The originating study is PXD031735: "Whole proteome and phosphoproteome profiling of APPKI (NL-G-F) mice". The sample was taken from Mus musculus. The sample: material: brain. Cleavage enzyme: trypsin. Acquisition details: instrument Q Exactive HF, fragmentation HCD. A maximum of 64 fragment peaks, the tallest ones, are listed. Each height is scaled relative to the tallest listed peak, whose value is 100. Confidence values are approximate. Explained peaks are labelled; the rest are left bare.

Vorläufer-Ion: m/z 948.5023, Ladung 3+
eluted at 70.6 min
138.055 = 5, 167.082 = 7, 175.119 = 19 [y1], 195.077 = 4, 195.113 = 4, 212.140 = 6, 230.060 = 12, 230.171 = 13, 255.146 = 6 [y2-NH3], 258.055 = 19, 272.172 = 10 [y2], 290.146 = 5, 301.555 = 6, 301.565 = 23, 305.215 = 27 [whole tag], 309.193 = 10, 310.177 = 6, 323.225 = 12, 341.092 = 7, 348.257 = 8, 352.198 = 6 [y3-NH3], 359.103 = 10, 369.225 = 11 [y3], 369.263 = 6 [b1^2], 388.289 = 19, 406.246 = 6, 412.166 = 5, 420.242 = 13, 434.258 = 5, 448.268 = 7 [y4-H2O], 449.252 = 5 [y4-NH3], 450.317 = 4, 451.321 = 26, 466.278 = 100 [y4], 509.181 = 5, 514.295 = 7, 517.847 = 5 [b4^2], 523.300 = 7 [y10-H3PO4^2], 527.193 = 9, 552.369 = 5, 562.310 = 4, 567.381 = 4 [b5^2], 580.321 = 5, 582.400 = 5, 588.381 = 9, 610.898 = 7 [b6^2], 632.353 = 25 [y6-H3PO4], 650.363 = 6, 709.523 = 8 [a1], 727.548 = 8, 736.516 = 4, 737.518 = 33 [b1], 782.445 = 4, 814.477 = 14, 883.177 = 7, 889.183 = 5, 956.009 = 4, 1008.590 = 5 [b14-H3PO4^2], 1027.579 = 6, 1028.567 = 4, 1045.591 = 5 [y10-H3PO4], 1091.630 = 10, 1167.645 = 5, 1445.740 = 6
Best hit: (tmtpro)-K(tmtpro)PLSVSPS(ph)TDGLRSPS(ph)PPPR
Estimated confidence: 0.25
Alternatives: (tmtpro)-K(tmtpro)PLSVSPST(ph)DGLRSPS(ph)PPPR (0.20); (tmtpro)-K(tmtpro)PLSVS(ph)PSTDGLRSPS(ph)PPPR (0.15); (tmtpro)-K(tmtpro)PLSVSPS(ph)TDGLRS(ph)PSPPPR (0.10)
The site of the modification is ambiguous.
Measured neutral mass: 2842.485 Da